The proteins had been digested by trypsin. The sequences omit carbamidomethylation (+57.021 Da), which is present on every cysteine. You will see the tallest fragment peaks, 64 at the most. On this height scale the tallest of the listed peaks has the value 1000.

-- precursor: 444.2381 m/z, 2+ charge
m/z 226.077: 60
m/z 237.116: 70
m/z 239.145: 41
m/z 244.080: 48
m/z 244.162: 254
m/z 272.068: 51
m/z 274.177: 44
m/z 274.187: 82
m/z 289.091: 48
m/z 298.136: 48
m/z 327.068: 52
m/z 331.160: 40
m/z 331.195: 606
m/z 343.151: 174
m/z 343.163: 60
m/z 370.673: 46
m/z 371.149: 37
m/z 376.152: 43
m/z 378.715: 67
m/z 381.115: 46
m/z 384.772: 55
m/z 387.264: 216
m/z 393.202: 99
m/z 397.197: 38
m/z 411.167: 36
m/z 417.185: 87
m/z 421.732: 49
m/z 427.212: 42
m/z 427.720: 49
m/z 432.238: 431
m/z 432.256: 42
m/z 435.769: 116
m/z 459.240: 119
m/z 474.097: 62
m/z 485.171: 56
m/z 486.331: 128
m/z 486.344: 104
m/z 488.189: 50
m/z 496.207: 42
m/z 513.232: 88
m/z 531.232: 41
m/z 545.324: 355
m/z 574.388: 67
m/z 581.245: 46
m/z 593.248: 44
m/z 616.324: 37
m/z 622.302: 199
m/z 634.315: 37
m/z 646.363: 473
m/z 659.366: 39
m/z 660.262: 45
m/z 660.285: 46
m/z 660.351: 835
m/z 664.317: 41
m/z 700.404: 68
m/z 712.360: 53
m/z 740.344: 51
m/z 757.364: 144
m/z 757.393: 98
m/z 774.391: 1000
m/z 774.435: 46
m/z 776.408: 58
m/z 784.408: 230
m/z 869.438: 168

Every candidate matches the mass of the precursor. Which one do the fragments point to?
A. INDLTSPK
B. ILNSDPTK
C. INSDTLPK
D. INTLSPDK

Option A: INDLTSPK. Matched fragment ions of the b and y series: 7 for A, 2 for B, 4 for C and 2 for D.

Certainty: 0.99
Fragment annotation:
244.162  y2 +PK
331.195  y3 +S
432.238  y4 +T
545.324  y5 +L
660.351  y6 +D
774.391  y7 +N
343.163  b3 +IND
757.364  y7-NH3